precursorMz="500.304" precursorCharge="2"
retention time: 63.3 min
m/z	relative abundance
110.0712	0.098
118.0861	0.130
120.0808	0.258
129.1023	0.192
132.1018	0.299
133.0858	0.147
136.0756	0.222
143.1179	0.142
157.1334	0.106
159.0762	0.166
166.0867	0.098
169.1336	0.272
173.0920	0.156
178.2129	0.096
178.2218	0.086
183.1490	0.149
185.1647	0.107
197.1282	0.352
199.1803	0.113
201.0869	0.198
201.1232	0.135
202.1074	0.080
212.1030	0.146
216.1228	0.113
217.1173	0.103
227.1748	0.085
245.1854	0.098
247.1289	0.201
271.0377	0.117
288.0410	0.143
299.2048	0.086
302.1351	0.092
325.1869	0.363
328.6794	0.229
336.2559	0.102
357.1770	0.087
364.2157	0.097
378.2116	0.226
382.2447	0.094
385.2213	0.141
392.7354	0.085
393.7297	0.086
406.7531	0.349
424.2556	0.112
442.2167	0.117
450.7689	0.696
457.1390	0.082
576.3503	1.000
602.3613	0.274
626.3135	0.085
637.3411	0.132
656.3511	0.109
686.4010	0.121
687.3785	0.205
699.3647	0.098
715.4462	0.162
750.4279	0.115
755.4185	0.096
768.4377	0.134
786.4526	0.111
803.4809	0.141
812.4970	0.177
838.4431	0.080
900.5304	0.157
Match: VPVQPPHLI, probability 99%
PTMs: none
Chemical formula: C48H78N12O11
Explained intensity: 42%
Bonds covered: 6 of 8
Taxon: Homo sapiens
Neutral mass: 998.593 Da
Order taken from the database: V3-Q4
Explained peaks: 110.07 immonium H | 132.10 y(1) | 169.13 a(2) | 197.13 b(2) | 227.17 y(2)-H2O | 245.19 y(2) | 325.19 internal PVQ | 378.21 b(7)^2+ | 382.24 y(3) | 393.73 y(7)-NH3^2+ | 424.26 b(4) | 450.77 y(8)^2+ | 576.35 y(5) | 656.35 internal PVQPPH | 687.38 y(6)-NH3 | 755.42 b(7) | 786.45 y(7)-NH3 | 803.48 y(7) | 900.53 y(8)

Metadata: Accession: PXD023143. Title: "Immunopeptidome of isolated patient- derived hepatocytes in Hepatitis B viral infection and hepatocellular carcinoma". Taxonomy: Homo sapiens. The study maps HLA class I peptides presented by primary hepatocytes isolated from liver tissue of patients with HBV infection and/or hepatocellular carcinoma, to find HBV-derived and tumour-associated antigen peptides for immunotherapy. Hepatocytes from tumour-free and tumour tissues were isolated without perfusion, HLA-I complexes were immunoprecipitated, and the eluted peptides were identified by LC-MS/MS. Experimental condition: extract: HLA-I bound peptides (immunoprecipitation). The analysis was done without digesting the sample with a protease. Fragmentation was carried out by HCD, with Orbitrap Fusion Lumos as the instrument.